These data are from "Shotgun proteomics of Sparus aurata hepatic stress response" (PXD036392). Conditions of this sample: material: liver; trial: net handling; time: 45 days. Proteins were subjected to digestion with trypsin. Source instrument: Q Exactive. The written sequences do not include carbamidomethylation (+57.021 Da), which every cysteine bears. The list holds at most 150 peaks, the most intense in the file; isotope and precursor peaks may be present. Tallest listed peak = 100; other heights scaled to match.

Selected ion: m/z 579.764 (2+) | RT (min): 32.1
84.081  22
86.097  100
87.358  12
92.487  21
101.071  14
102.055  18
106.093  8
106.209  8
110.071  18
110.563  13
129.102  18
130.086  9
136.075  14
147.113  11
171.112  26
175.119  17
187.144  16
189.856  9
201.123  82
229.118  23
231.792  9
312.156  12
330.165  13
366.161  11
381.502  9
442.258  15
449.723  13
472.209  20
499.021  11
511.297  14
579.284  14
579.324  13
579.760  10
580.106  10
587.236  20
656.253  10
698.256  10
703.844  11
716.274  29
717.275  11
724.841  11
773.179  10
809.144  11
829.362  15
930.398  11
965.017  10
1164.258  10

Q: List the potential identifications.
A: DLTLEDCHR
Match probability: 99%

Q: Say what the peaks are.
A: {"86.097": "imm. L/I", "102.055": "imm. E", "110.071": "imm. H", "175.119": "y1", "201.123": "a2", "229.118": "b2", "312.156": "b3-H2O", "330.165": "b3", "472.209": "y3", "579.760": "precursor^2", "587.236": "y4", "716.274": "y5", "717.275": "y5 13C", "829.362": "y6", "930.398": "y7"}

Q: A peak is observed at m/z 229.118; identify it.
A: Assignment for m/z 229.118: b2, i.e. the first 2 residues (DL), charge 1+.

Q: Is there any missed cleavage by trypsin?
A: Count: 0.